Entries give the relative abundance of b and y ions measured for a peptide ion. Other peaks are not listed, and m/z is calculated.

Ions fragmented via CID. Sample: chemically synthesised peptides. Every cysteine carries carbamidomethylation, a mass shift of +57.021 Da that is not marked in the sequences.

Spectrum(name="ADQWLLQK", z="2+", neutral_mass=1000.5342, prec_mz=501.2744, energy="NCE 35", peak_list=[
    (147.113, 6, "y1"),
    (187.071, 13, "b2"),
    (275.171, 29, "y2"),
    (315.130, 26, "b3"),
    (388.255, 62, "y3"),
    (408.242, 100, "y6²⁺"),
    (465.756, 18, "y7²⁺"),
    (614.293, 44, "b5"),
    (687.419, 83, "y5"),
    (727.377, 35, "b6"),
    (815.477, 26, "y6"),
    (855.436, 46, "b7"),
    (930.504, 2, "y7")
])

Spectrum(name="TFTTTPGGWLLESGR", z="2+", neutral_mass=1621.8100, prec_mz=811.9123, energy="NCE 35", peak_list=[
    (319.172, 2, "y3"),
    (350.171, 2, "b3"),
    (448.215, 3, "y4"),
    (536.283, 2, "y10²⁺"),
    (552.266, 7, "b5"),
    (561.299, 3, "y5"),
    (586.807, 3, "y11²⁺"),
    (674.383, 4, "y6"),
    (687.854, 13, "y13²⁺"),
    (860.462, 2, "y7"),
    (917.484, 2, "y8"),
    (949.441, 2, "b9"),
    (974.505, 2, "y9"),
    (1062.526, 1, "b10"),
    (1071.558, 100, "y10"),
    (1172.606, 8, "y11"),
    (1175.609, 1, "b11"),
    (1273.654, 5, "y12"),
    (1304.652, 1, "b12"),
    (1374.701, 4, "y13")
])

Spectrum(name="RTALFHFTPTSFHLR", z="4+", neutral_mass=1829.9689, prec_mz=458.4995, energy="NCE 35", peak_list=[
    (175.119, 9, "y1"),
    (213.135, 26, "y3²⁺"),
    (221.642, 8, "b4²⁺"),
    (286.669, 18, "y4²⁺"),
    (288.203, 38, "y2"),
    (329.193, 5, "b3"),
    (330.185, 15, "y5²⁺"),
    (357.863, 1, "b9³⁺"),
    (363.706, 62, "b6²⁺"),
    (369.198, 2, "y9³⁺"),
    (380.709, 5, "y6²⁺"),
    (391.545, 2, "b10³⁺"),
    (414.884, 62, "y10³⁺"),
    (420.556, 15, "b11³⁺"),
    (425.262, 75, "y3"),
    (429.235, 96, "y7²⁺"),
    (437.240, 32, "b7²⁺"),
    (442.277, 27, "b4"),
    (479.759, 27, "y8²⁺"),
    (487.764, 40, "b8²⁺"),
    (501.602, 1, "y12³⁺"),
    (515.265, 15, "b13³⁺"),
    (525.281, 2, "y13³⁺"),
    (536.290, 3, "b9²⁺"),
    (553.293, 31, "y9²⁺"),
    (558.963, 4, "y14³⁺"),
    (572.330, 31, "y4"),
    (586.814, 12, "b10²⁺"),
    (589.346, 100, "b5"),
    (621.823, 51, "y10²⁺"),
    (630.330, 25, "b11²⁺"),
    (659.362, 33, "y5"),
    (695.357, 20, "y11²⁺"),
    (703.864, 7, "b12²⁺"),
    (726.405, 11, "b6"),
    (760.410, 9, "y6"),
    (772.394, 2, "b13²⁺"),
    (787.417, 1, "y13²⁺"),
    (837.941, 1, "y14²⁺"),
    (857.463, 20, "y7"),
    (873.473, 3, "b7"),
    (958.510, 3, "y8"),
    (974.521, 8, "b8")
])

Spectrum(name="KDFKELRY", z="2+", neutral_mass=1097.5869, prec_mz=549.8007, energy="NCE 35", peak_list=[
    (182.081, 4, "y1"),
    (244.129, 18, "b2"),
    (338.182, 9, "y2"),
    (354.706, 9, "y5²⁺"),
    (391.198, 13, "b3"),
    (428.240, 46, "y6²⁺"),
    (451.266, 82, "y3"),
    (459.264, 37, "b7²⁺"),
    (485.753, 75, "y7²⁺"),
    (519.293, 18, "b4"),
    (580.309, 57, "y4"),
    (648.335, 12, "b5"),
    (708.404, 35, "y5"),
    (761.419, 3, "b6"),
    (855.472, 100, "y6"),
    (917.520, 1, "b7"),
    (970.499, 69, "y7")
])

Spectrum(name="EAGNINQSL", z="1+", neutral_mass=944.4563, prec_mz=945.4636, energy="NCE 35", peak_list=[
    (347.193, 7, "y3"),
    (372.151, 5, "b4"),
    (461.235, 66, "y4"),
    (485.235, 29, "b5"),
    (574.320, 20, "y5"),
    (599.278, 31, "b6"),
    (688.362, 8, "y6"),
    (727.337, 100, "b7"),
    (745.384, 56, "y7"),
    (814.369, 92, "b8"),
    (816.421, 5, "y8")
])

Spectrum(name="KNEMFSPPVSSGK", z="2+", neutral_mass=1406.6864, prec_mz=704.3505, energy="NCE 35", peak_list=[
    (243.145, 4, "b2"),
    (291.166, 4, "y3"),
    (372.188, 5, "b3"),
    (378.198, 14, "y4"),
    (477.267, 1, "y5"),
    (503.228, 9, "b4"),
    (559.271, 1, "b10²⁺"),
    (574.320, 9, "y6"),
    (631.298, 2, "b12²⁺"),
    (640.303, 4, "y12²⁺"),
    (650.297, 19, "b5"),
    (671.372, 100, "y7"),
    (737.329, 26, "b6"),
    (758.404, 57, "y8"),
    (834.381, 3, "b7"),
    (905.473, 49, "y9"),
    (1030.503, 19, "b9"),
    (1036.513, 29, "y10"),
    (1117.535, 7, "b10"),
    (1165.556, 21, "y11"),
    (1204.567, 5, "b11"),
    (1261.588, 6, "b12"),
    (1279.599, 48, "y12")
])